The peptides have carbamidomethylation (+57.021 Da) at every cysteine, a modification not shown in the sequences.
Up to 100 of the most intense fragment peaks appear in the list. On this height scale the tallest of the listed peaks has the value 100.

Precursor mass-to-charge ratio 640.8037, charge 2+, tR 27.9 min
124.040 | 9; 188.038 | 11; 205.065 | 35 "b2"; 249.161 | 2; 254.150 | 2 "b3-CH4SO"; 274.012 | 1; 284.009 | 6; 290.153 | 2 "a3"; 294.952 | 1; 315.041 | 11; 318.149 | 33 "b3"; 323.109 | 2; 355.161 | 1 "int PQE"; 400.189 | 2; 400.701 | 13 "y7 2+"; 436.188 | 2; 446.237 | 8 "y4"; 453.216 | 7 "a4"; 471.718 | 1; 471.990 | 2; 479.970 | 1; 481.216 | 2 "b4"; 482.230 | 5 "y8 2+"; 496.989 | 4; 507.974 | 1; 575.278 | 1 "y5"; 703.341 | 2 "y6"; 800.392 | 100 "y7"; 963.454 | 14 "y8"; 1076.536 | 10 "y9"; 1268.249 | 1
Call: GM[Oxidation]LYPQESPSR
Estimated probability: 99%
Modifications: oxidation on M2
Intensity explained: 80%
Protein match: Beta-glucuronidase (GUSB, P08236)
Residues: 26-36
Neutral mass: 1279.593 Da
Stretches of unproven order: G1-M2, S8-R11

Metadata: Sample from Homo sapiens. The spectra were recorded with HCD fragmentation.